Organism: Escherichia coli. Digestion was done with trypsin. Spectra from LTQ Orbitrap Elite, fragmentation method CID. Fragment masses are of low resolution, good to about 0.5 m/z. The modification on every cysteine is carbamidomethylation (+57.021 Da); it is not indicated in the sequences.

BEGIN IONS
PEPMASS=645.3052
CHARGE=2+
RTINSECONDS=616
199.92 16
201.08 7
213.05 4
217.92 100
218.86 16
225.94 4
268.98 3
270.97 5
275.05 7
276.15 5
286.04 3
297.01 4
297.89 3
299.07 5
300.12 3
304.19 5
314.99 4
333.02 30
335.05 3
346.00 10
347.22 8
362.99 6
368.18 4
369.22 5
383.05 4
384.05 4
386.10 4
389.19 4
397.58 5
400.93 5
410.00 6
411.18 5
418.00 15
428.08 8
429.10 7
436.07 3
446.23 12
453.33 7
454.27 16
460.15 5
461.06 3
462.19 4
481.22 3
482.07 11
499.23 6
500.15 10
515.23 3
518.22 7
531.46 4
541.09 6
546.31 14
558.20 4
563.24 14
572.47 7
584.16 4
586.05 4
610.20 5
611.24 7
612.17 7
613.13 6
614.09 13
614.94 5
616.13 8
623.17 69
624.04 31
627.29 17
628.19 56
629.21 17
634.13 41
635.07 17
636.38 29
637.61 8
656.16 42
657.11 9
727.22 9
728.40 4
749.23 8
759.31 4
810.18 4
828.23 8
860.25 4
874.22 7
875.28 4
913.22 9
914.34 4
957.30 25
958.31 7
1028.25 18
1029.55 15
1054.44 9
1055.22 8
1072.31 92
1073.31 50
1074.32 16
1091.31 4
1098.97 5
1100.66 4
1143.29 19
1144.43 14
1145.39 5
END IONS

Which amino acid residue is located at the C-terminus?
K, lysine.

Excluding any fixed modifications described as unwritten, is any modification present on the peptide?
No.

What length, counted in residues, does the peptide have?
Residue count: 12.

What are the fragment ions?
* 217.92 = y2 +AK
* 333.02 = y3 +D
* 462.19 = y4 +E
* 563.24 = y5 +T
* 634.13 = y6 +A
* 749.23 = y7 +D
* 1091.31 = y10 +GRE
* 546.31 = y10²⁺
* 541.09 = b5
* 656.16 = b6 +D
* 727.22 = b7 +A
* 828.23 = b8 +T
* 957.30 = b9 +E
* 1072.31 = b10 +D
* 1143.29 = b11 +A
* 199.92 = y2-H2O
* 314.99 = y3-H2O
* 616.13 = y6-H2O
* 860.25 = y8-H2O
* 810.18 = b8-H2O
* 628.19 = a6
* 636.38 = precursor-H2O²⁺
* 635.07 = y6+i
* 657.11 = b6+i
* 728.40 = b7+i
* 958.31 = b9+i
* 1073.31 = b10+i
* 1144.43 = b11+i

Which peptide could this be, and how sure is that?
TPGREDATEDAK (near certain, 99%)

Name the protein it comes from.
PTS system glucose-specific EIICB component (ptsG, P69788), residues 383 to 394.

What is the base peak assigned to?
mz=217.92; ion=y2; description=the last 2 residues (AK), charge 1+

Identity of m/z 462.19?
The identity of the m/z 462.19 peak is y4: the last 4 residues (EDAK), charge 1+.